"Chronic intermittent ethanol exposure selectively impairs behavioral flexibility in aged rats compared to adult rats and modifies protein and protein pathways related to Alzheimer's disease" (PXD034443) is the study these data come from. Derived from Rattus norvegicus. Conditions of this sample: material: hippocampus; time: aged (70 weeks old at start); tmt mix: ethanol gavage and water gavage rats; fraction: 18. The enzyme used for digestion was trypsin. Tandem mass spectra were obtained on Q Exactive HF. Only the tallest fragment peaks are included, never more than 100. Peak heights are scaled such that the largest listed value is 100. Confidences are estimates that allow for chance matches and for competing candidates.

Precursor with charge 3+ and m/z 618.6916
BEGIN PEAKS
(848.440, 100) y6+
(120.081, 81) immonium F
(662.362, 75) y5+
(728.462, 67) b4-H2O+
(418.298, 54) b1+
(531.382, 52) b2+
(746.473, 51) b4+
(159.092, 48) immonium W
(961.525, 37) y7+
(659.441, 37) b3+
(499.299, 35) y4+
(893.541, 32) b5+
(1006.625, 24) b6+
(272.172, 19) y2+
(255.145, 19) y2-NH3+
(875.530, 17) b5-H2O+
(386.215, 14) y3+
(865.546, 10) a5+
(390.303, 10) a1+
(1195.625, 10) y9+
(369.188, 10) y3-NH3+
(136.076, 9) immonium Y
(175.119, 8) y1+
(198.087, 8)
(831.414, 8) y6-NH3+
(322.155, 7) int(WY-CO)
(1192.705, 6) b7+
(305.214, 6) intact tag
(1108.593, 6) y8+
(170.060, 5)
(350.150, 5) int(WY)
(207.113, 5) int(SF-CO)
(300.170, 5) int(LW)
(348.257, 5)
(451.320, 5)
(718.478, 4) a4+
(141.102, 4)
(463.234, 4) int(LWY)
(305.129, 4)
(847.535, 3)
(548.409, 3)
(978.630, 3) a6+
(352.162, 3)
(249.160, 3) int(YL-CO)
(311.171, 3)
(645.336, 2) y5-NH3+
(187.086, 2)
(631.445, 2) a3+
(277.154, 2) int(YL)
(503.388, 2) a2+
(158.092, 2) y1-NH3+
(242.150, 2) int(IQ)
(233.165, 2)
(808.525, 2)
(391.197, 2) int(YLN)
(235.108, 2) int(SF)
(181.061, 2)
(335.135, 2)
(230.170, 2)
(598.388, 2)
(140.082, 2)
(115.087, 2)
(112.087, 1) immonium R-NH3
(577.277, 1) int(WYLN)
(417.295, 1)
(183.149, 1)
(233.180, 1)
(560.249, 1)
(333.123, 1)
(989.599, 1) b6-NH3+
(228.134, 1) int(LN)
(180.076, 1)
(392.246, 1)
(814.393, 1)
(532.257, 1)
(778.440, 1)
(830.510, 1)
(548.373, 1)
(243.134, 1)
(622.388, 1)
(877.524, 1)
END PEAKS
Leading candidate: [TMTpro]-IIQSFLWYLNPR - 99%
PTMs: a TMTpro tag on the N-terminus; Intensity explained: 92%; Bond coverage: 11 of 11; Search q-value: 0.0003